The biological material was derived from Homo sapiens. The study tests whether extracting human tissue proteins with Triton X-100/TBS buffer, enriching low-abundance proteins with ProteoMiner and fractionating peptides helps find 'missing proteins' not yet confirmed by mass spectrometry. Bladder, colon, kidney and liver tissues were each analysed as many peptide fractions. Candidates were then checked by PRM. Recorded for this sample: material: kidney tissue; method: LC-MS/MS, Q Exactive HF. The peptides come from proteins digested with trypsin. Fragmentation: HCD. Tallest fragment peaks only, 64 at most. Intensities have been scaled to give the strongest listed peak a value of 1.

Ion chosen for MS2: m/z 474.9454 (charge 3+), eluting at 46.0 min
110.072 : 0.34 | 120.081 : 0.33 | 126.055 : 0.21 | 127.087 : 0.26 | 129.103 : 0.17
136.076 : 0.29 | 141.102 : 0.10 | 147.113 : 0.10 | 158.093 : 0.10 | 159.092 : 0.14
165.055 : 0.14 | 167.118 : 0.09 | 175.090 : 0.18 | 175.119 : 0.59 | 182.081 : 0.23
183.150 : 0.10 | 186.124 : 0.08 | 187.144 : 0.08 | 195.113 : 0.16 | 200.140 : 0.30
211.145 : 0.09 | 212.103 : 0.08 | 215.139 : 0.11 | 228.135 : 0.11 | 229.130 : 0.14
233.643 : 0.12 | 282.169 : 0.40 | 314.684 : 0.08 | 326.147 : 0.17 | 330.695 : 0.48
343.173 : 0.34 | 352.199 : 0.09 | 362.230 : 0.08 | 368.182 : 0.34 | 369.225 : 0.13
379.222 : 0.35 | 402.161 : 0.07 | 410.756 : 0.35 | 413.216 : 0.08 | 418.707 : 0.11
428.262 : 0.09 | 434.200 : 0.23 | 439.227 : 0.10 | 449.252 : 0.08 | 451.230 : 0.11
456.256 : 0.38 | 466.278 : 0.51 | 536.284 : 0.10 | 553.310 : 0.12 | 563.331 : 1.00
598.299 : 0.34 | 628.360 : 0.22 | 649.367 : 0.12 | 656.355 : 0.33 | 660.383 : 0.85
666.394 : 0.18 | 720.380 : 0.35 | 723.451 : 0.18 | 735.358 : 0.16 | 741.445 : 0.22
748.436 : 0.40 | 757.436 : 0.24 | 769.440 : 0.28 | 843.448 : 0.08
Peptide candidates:
1) ARN(deam)LPLPPPPPPR (confident, 99%)
Modified residues: deamidation on N3; Calculated monoisotopic mass: 1421.8143 Da; Precursor mass error: +0.0 ppm; Intensity explained: 48%; Backbone bonds with an ion: 9 of 12; Protein: Heterogeneous nuclear ribonucleoprotein K (HNRNPK, P61978); Location: 304-316; Neutral mass: 1421.814 Da; Residues the ladder does not order: A1-N3
Annotation:
110.072 : 0.34 unassigned | 120.081 : 0.33 unassigned | 126.055 : 0.21 unassigned | 127.087 : 0.26 unassigned | 129.103 : 0.17 unassigned
136.076 : 0.29 unassigned | 141.102 : 0.10 unassigned | 147.113 : 0.10 unassigned | 158.093 : 0.10 y1-NH3 | 159.092 : 0.14 unassigned
165.055 : 0.14 unassigned | 167.118 : 0.09 internal-PP-CO | 175.090 : 0.18 unassigned | 175.119 : 0.59 y1 | 182.081 : 0.23 unassigned
183.150 : 0.10 internal-LP-CO | 186.124 : 0.08 unassigned | 187.144 : 0.08 unassigned | 195.113 : 0.16 internal-PP | 200.140 : 0.30 unassigned
211.145 : 0.09 internal-LP | 212.103 : 0.08 unassigned | 215.139 : 0.11 unassigned | 228.135 : 0.11 unassigned | 229.130 : 0.14 unassigned
233.643 : 0.12 y4++ | 282.169 : 0.40 y5++ | 314.684 : 0.08 unassigned | 326.147 : 0.17 b3-NH3 | 330.695 : 0.48 y6++
343.173 : 0.34 b3 | 352.199 : 0.09 y3-NH3 | 362.230 : 0.08 unassigned | 368.182 : 0.34 unassigned | 369.225 : 0.13 y3
379.222 : 0.35 y7++ | 402.161 : 0.07 unassigned | 410.756 : 0.35 unassigned | 413.216 : 0.08 unassigned | 418.707 : 0.11 unassigned
428.262 : 0.09 a4 | 434.200 : 0.23 unassigned | 439.227 : 0.10 b4-NH3 | 449.252 : 0.08 y4-NH3 | 451.230 : 0.11 unassigned
456.256 : 0.38 b4 | 466.278 : 0.51 y4 | 536.284 : 0.10 b5-NH3 | 553.310 : 0.12 b5 | 563.331 : 1.00 y5
598.299 : 0.34 unassigned | 628.360 : 0.22 unassigned | 649.367 : 0.12 b6-NH3 | 656.355 : 0.33 unassigned | 660.383 : 0.85 y6
666.394 : 0.18 b6 | 720.380 : 0.35 unassigned | 723.451 : 0.18 unassigned | 735.358 : 0.16 unassigned | 741.445 : 0.22 unassigned
748.436 : 0.40 unassigned | 757.436 : 0.24 y7 | 769.440 : 0.28 unassigned | 843.448 : 0.08 unassigned